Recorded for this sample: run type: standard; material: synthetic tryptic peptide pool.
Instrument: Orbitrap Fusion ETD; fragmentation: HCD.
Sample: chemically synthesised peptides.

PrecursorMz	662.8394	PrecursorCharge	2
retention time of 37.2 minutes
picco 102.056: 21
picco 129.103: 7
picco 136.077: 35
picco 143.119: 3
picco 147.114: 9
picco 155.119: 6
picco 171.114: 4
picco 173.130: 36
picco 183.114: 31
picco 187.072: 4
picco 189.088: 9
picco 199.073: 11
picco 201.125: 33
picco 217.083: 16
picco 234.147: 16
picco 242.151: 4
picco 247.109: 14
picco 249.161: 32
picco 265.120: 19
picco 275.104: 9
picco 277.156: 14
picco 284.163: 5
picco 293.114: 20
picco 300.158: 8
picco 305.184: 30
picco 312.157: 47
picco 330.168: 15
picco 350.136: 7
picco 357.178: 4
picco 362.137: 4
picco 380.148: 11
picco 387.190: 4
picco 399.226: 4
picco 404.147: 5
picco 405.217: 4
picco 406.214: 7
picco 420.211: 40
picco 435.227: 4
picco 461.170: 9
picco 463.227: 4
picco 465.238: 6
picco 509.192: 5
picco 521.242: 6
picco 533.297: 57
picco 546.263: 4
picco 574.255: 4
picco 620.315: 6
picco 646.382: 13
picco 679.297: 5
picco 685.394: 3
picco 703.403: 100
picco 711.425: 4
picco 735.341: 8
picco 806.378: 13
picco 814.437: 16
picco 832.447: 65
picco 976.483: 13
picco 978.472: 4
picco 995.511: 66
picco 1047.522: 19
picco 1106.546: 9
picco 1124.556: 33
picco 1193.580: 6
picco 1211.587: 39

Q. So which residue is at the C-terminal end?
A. K = lysine.

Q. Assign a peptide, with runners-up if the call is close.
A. LSEYEGILDASK
Reliability: near certain

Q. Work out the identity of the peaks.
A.
y1: 147.114
y2: 234.147
y3: 305.184
y4: 420.211
y5: 533.297
y6: 646.382
y7: 703.403
y8: 832.447
y9: 995.511
y10: 1124.556
y11: 1211.587
b2: 201.125
b3: 330.168
b6: 679.297
y1-H2O: 129.103
y7-H2O: 685.394
y8-H2O: 814.437
y10-H2O: 1106.546
y11-H2O: 1193.580
b2-H2O: 183.114
b3-H2O: 312.157
a2: 173.130
internal-GI-CO: 143.119
internal-GI: 171.114
internal-EG: 187.072
internal-SE-CO: 189.088
internal-SE-H2O: 199.073
internal-SE: 217.083
internal-EY-CO: 265.120
internal-EY-H2O: 275.104
internal-EY: 293.114
internal-EGI: 300.158
internal-YEG: 350.136
internal-SEY-H2O: 362.137
internal-SEY: 380.148
internal-LDAS: 387.190
internal-GILD: 399.226
internal-YEGI: 463.227
internal-SEYE: 509.192
E immonium: 102.056
Y immonium: 136.077

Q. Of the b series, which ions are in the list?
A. b2, b3 and b6.

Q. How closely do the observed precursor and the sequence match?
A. Calculation gives m/z 662.8352, hence an error of +6.4 ppm.

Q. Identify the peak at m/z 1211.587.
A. m/z 1211.587, ion y11, the last 11 residues (SEYEGILDASK), charge 1+.